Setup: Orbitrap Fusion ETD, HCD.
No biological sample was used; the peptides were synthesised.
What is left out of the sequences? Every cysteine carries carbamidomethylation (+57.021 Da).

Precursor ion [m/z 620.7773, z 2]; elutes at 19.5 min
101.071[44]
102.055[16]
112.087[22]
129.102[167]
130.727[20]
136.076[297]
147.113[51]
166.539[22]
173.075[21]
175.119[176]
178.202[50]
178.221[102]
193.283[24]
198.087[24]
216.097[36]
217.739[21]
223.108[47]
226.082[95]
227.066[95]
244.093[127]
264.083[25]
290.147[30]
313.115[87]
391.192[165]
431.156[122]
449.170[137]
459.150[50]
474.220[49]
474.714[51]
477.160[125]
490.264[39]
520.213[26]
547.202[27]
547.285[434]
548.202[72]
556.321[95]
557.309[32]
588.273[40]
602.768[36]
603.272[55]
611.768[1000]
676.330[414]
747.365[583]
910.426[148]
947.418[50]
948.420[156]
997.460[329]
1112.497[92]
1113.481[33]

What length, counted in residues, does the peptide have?
The peptide is 11 residues long.

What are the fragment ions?
a1: 101.071
Imm-E: 102.055
Imm-R-NH3: 112.087
Imm-Y: 136.076
y1: 175.119
a2: 216.097
b2-H2O: 226.082
b2-NH3: 227.066
b2: 244.093
y2: 290.147
b3-H2O: 313.115
y3: 391.192
b4-NH3: 477.160
y4: 490.264
y5: 547.285
b5-NH3: 548.202
precursor-H2O++: 611.768
y6: 676.330
y7: 747.365
y8: 910.426
y9: 997.460
y10: 1112.497

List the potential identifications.
QDSYAEGVTDR - firm, 99%

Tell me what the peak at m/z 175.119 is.
mz=175.119; ion=y1; description=the last residue (R), charge 1+

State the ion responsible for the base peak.
m/z 611.768: precursor-H2O++, the whole peptide after loss of water.

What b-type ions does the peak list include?
b2.

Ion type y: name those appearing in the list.
y1, y2, y3, y4, y5, y6, y7, y8, y9 and y10.